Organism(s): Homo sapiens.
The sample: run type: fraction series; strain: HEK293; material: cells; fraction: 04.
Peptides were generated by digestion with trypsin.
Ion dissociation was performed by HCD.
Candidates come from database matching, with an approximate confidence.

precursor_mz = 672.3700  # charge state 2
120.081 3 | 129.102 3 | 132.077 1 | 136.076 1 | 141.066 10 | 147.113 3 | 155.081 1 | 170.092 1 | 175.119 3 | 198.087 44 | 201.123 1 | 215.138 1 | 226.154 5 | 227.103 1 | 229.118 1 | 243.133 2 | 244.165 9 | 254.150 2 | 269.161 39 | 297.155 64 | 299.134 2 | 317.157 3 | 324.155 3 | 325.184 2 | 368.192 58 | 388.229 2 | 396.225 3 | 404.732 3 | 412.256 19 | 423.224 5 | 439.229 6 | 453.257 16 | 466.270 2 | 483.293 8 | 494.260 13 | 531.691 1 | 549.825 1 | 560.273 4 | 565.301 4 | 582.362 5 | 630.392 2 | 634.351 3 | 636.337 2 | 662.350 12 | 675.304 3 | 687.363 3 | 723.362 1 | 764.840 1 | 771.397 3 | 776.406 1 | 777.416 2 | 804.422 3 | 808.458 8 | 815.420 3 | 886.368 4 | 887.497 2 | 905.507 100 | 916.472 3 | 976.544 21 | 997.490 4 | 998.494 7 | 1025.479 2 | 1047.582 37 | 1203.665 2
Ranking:
1. (carb)-PGVAAPPEVAPAPK [high, 99%]
Modified residues: carbamylation on the N-terminus; Mass error: +0.7 ppm; Matched intensity: 84%; Cleavages seen: 11 of 13; Taxon: Homo sapiens; Neutral mass: 1342.725 Da; Residues the ladder does not order: P7-E8, P11-A12
What each peak is:
- 129.102: y1-H2O
- 141.066: b1
- 147.113: y1
- 170.092: a2
- 198.087: b2
- 201.123: int EV-CO
- 226.154: y2-H2O
- 227.103: int PE
- 229.118: int EV
- 244.165: y2
- 269.161: a3
- 297.155: b3
- 324.155: int PPE
- 368.192: b4
- 404.732: y8^2+
- 412.256: y4
- 423.224: int PPEV
- 439.229: b5
- 453.257: y9^2+
- 466.270: y5-NH3
- 483.293: y5
- 494.260: int PPEVA
- 565.301: int PEVAPA
- 582.362: y6
- 808.458: y8
- 887.497: y9-H2O
- 905.507: y9
- 976.544: y10
- 1047.582: y11
- 1203.665: y13